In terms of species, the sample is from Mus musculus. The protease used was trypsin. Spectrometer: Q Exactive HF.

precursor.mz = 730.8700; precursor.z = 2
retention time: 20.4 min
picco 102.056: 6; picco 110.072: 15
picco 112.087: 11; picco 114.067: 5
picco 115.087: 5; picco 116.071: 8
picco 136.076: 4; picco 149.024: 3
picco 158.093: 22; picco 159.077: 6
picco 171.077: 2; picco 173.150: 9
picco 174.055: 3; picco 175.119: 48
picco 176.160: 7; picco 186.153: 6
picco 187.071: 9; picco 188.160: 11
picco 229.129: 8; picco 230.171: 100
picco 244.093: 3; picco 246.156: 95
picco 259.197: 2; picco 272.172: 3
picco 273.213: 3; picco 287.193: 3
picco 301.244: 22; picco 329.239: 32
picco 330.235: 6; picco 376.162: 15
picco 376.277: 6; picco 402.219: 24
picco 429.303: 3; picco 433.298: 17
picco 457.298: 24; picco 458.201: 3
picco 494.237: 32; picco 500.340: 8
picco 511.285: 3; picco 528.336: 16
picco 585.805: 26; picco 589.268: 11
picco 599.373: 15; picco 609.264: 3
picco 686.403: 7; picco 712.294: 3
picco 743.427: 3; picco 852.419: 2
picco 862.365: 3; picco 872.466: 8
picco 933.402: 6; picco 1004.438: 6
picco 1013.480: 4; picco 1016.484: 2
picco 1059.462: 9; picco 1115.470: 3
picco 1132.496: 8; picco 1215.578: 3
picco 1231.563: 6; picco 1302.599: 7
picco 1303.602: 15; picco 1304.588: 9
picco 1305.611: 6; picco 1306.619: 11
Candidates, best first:
1. [TMT6plex]-VQAASGENGGDAR (0.99)
Modifications: a TMT 6/10/11-plex tag on the N-terminus | Formula: C55[13C]4H98N19[15N]O23 | Error: +2.5 ppm | Explained intensity: 62% | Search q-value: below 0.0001 | Precursor neutral mass: 1459.725 Da | Stretches of unproven order: N8-D11
Fragment assignments:
immonium E: 102.056
immonium R-NH3: 112.087
y1-NH3: 158.093
AS internal: 159.077
y1: 175.119
GE internal: 187.071
y2-NH3: 229.129
cleaved tag: 230.171
EN internal: 244.093
y2: 246.156
a1: 301.244
b1: 329.239
a2: 429.303
b2: 457.298
y5-NH3: 458.201
a3: 500.340
b3: 528.336
y6: 589.268
b4: 599.373
b5: 686.403
b6: 743.427
y9: 862.365
b7: 872.466
y10: 933.402
y11: 1004.438
y12-NH3: 1115.470
y12: 1132.496
b11: 1215.578